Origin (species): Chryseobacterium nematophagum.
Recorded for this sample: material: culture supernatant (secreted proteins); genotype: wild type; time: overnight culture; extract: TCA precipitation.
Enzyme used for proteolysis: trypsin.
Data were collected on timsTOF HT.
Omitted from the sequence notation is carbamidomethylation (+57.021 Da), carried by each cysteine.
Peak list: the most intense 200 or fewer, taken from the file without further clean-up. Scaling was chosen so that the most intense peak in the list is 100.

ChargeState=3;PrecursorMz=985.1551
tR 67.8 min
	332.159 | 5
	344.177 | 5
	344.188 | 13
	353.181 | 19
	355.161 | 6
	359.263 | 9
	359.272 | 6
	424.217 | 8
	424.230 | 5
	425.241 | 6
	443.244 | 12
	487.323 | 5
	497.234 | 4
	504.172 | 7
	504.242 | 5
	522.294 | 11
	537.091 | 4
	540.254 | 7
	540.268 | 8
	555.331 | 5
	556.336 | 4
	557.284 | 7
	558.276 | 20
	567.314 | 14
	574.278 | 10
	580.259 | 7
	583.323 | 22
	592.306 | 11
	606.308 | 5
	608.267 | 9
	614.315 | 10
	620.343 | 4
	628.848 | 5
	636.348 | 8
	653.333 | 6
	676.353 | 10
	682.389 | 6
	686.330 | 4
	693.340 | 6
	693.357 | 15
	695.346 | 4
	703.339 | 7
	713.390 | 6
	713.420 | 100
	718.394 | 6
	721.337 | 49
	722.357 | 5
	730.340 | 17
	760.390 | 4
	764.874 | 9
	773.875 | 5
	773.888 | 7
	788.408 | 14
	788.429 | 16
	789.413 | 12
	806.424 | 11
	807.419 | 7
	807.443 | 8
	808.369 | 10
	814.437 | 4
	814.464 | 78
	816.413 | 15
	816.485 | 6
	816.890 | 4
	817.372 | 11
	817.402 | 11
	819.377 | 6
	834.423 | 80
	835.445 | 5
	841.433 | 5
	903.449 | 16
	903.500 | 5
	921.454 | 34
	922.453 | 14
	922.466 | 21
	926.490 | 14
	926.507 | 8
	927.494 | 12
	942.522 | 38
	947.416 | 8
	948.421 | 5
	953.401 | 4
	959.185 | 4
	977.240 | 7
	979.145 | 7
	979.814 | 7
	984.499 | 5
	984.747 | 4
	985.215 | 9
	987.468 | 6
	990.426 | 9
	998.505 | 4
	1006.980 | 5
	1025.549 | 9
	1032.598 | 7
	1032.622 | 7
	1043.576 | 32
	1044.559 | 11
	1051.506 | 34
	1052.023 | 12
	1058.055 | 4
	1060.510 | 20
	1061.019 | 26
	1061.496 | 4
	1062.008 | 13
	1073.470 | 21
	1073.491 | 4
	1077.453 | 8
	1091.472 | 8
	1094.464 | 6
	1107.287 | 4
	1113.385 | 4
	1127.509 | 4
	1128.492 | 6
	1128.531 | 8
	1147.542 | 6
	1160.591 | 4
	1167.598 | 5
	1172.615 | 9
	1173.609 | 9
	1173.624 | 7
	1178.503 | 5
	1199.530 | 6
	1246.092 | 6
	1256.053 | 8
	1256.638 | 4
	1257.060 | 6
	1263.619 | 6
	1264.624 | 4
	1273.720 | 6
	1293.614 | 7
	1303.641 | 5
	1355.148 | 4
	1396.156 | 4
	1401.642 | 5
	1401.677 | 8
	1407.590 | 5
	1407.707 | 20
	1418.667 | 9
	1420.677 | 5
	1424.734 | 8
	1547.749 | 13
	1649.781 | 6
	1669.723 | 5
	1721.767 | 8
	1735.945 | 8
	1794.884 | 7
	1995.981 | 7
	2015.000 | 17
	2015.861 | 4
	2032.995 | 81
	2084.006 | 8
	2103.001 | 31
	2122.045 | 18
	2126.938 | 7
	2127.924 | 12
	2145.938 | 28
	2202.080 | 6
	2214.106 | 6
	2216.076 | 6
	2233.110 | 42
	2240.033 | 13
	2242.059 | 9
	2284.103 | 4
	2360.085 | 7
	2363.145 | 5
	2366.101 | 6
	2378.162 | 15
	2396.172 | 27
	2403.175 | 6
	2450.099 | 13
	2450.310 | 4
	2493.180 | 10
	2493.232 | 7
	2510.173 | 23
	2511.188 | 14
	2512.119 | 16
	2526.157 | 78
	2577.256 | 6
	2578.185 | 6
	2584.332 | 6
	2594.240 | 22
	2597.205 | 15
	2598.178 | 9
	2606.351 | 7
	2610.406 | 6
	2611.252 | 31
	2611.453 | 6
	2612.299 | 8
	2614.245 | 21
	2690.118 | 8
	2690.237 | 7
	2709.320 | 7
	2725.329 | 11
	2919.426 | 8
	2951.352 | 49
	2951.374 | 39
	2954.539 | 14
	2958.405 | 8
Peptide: DILTDYLSPEFIQDMQ[Deamidated]TQTPEQIVK
Probability: 0.98
Chemical formula: C131H205N29O46S | Monoisotopic mass: 2952.4314 Da | Matched intensity: 45% | Measured neutral mass: 2952.443 Da | Residues whose order the peaks leave open: D1-I2, L3-T4, P9-E10, F11-I12, P20-E21, I23-K25
Fragment annotation: 355.161 int. PEQ, 359.263 y3, 425.241 b4-H2O, 443.244 b4, 487.323 y4, 504.172 int. QDMQ[Deamidated], 504.242 int. FIQD, 522.294 y9^2, 540.268 b5-H2O, 558.276 b5, 567.314 int. PEQIV, 693.340 a6, 703.339 b6-H2O, 713.420 y6, 721.337 b6, 730.340 int. PEFIQD, 764.874 y13-H2O^2, 773.888 y13^2, 806.424 a7, 814.464 y7, 816.413 b7-H2O, 834.423 b7, 903.449 b8-H2O, 921.454 b8, 922.453 b8 13C, 922.466 b8 13C, 942.522 y8, 979.145 parent-H2O^3, 1025.549 y9-H2O, 1043.576 y9, 1051.506 y18-H2O^2, 1060.510 y18^2, 1061.019 y18^2 13C, 1147.542 b10, 1172.615 y10, 1173.609 y10 13C, 1173.624 y10 13C, 1303.641 y11, 1401.677 y12-NH3, 1407.707 b12, 1418.667 y12, 2015.000 y17-H2O, 2032.995 y17, 2103.001 y18-NH3, 2216.076 y19-NH3, 2233.110 y19, 2378.162 y20-H2O, 2396.172 y20, 2450.099 b21-NH3, 2493.180 y21-H2O, 2578.185 b22-NH3, 2594.240 y22-H2O, 2690.237 b23-H2O, 2725.329 y23